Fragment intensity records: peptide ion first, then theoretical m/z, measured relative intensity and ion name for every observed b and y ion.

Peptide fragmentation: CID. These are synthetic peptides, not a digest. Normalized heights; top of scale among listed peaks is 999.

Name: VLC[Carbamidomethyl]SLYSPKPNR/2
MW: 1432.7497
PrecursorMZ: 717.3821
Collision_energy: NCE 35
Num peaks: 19
373.190 60 b(3)
386.215 230 y(3)
460.222 50 b(4)
487.775 20 y(8)++
514.310 60 y(4)
524.778 20 b(9)++
531.291 60 y(9)++
573.307 50 b(5)
611.362 999 y(5)
667.848 170 y(11)++
698.394 559 y(6)
736.370 30 b(6)
823.402 40 b(7)
861.458 659 y(7)
974.542 130 y(8)
1048.550 20 b(9)
1061.574 200 y(9)
1221.604 120 y(10)
1259.645 20 b(11)

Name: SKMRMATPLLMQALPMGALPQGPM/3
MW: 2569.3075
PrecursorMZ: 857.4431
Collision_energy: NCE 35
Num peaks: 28
247.111 10 y(2)
304.133 30 y(3)
403.704 10 b(7)++
508.773 30 b(9)++
529.244 210 y(5)
565.315 80 b(10)++
630.835 80 b(11)++
642.328 40 y(6)
694.864 40 b(12)++
705.353 20 b(6)
730.383 130 b(13)++
770.387 30 y(8)
786.925 460 b(14)++
806.401 50 b(7)
835.451 20 b(15)++
901.427 40 y(9)
929.482 10 b(17)++
965.001 100 b(18)++
998.480 240 y(10)
1021.543 999 b(19)++
1070.069 30 b(20)++
1111.564 50 y(11)
1112.577 30 y(21)++
1134.098 370 b(21)++
1162.609 440 b(22)++
1182.601 30 y(12)
1310.660 50 y(13)
1441.700 30 y(14)

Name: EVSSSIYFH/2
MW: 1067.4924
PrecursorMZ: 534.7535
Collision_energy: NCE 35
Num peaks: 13
156.077 10 y(1)
229.118 70 b(2)
303.145 150 y(2)
377.182 10 y(6)++
403.182 70 b(4)
420.698 220 y(7)++
466.208 999 y(3)
490.214 10 b(5)
579.293 260 y(4)
603.298 20 b(6)
666.325 320 y(5)
753.357 120 y(6)
840.389 310 y(7)

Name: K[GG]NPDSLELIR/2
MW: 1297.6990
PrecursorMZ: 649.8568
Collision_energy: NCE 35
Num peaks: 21
288.203 20 y(2)
322.211 50 y(5)++
357.188 140 b(2)
365.727 10 y(6)++
385.196 10 b(6)++
401.287 50 y(3)
423.240 10 y(7)++
528.788 20 y(9)++
530.330 50 y(4)
562.801 20 b(9)++
569.268 40 b(4)
643.414 20 y(5)
656.300 10 b(5)
730.446 100 y(6)
769.384 30 b(6)
845.473 30 y(7)
898.427 40 b(7)
942.525 999 y(8)
1011.511 20 b(8)
1056.568 40 y(9)
1124.595 60 b(9)

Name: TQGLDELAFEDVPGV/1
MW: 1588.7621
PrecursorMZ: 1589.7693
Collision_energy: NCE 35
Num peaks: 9
757.373 20 b(7)
828.410 40 b(8)
975.478 80 b(9)
1104.521 80 b(10)
1190.558 40 y(11)
1219.548 190 b(11)
1318.616 999 b(12)
1415.669 20 b(13)
1472.690 30 b(14)

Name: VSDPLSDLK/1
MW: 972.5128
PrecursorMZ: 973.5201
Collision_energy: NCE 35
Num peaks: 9
375.224 20 y(3)
462.256 60 y(4)
512.271 30 b(5)
599.304 20 b(6)
672.393 999 y(6)
714.330 120 b(7)
787.420 40 y(7)
827.415 160 b(8)
874.452 10 y(8)

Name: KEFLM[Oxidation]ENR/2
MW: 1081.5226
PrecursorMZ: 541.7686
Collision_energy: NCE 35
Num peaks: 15
258.145 128 b(2)
289.162 563 y(2)
405.213 77 b(3)
413.200 77 y(6)++
418.204 205 y(3)
454.713 51 b(7)++
477.721 51 y(7)++
518.297 128 b(4)
565.240 256 y(4)
665.333 26 b(5)
678.324 282 y(5)
794.375 384 b(6)
825.392 999 y(6)
908.418 51 b(7)
954.435 897 y(7)

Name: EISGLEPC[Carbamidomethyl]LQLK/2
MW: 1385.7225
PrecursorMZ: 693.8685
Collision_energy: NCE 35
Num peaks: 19
243.134 30 b(2)
260.197 20 y(2)
330.166 10 b(3)
387.187 80 b(4)
388.255 50 y(3)
500.271 80 b(5)
501.340 40 y(4)
529.289 10 y(9)++
572.805 140 y(10)++
629.314 230 b(6)
661.370 20 y(5)
758.423 999 y(6)
887.466 430 y(7)
999.482 30 b(9)
1000.550 40 y(8)
1057.571 60 y(9)
1127.540 30 b(10)
1144.603 130 y(10)
1240.624 40 b(11)

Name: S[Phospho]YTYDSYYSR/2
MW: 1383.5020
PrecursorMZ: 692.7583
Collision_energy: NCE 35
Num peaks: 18
262.151 130 y(2)
331.069 190 b(2)
338.158 10 y(5)++
425.214 330 y(3)
432.117 240 b(3)
477.204 10 y(7)++
527.727 100 y(8)++
588.278 230 y(4)
595.180 250 b(4)
609.259 20 y(9)++
675.310 999 y(5)
710.207 50 b(5)
790.337 579 y(6)
797.239 30 b(6)
953.400 539 y(7)
960.302 30 b(7)
1054.448 300 y(8)
1123.366 100 b(8)